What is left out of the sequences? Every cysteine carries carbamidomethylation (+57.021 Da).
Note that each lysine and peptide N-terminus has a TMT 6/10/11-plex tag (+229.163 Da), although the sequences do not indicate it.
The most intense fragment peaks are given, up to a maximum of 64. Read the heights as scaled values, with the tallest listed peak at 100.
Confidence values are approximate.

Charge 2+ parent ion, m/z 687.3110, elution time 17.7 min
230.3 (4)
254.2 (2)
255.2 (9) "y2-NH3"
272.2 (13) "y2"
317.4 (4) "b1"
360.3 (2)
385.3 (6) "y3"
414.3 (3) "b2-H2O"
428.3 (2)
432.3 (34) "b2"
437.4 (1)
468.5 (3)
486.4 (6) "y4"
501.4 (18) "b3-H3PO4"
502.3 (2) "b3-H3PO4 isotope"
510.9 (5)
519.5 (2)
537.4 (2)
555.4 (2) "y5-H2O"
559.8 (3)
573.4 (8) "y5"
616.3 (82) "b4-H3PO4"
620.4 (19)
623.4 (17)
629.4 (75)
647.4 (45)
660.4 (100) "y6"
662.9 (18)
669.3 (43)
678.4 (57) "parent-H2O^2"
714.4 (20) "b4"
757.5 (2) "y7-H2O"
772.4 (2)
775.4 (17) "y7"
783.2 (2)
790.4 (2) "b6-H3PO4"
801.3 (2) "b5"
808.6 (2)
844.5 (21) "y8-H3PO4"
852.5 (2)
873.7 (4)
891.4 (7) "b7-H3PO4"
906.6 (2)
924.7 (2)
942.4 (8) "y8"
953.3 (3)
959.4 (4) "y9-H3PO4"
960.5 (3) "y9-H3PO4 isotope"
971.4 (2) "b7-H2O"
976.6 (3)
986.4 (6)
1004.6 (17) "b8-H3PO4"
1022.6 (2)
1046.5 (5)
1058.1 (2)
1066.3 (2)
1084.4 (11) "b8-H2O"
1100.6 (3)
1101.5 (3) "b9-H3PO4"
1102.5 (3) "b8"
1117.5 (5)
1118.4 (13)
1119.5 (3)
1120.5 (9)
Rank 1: SDS[+79.9663]DSSTLPR
Confidence: 0.99
Modifications: phosphorylation on S3
Calculated monoisotopic mass: 1372.6074 Da
Error: +0.0 ppm
Intensity explained: 60%
Bonds covered: 8 of 9
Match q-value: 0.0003
From protein: Protein WWC3 (WWC3, Q9ULE0)
Protein's organism: Homo sapiens
Observed mass: 1372.607 Da
Residues the ladder does not order: P9-R10

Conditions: The sample analysed here came from Homo sapiens. Recorded for this sample: strain: ALL-5 primary acute lymphoblastic leukemia cells; material: cells (G1 phase, elutriated); health: acute lymphoblastic leukemia; medium: Iscove's Modified Dulbecco's Medium with supplements; extract: phosphopeptide enriched (TiO2 and Fe-NTA). The enzyme used for digestion was trypsin. Recorded on Orbitrap Fusion Lumos. Expect fragment mass errors of up to 0.5 m/z.